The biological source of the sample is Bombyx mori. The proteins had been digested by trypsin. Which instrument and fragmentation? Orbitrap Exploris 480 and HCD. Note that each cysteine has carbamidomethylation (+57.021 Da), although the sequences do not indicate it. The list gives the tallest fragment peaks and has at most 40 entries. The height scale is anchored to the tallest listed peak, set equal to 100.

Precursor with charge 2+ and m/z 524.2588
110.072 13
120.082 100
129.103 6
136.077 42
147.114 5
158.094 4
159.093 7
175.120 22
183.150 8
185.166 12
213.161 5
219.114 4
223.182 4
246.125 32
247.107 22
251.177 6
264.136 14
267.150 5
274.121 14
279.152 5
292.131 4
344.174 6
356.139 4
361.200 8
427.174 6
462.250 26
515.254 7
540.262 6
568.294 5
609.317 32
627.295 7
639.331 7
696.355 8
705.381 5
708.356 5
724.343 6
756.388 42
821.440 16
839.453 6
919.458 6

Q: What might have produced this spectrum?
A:
#1 QYFFTWR (confident)

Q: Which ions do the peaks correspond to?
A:
- y(1), 175.12
- y(2), 361.20
- y(3), 462.25
- y(4), 609.32
- y(5), 756.39
- y(6), 919.46
- b(2), 292.13
- y(1)-NH3, 158.09
- y(2)-NH3, 344.17
- b(2)-H2O, 274.12
- a(2), 264.14
- prec-H2O^2+, 515.25
- immonium F, 120.08
- immonium Y, 136.08
- immonium W, 159.09

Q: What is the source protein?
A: Gelsolin-like domain-containing protein (A0A8R2HNI6), residues 385 to 391.

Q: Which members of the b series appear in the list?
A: b2.

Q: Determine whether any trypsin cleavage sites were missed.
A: No missed sites.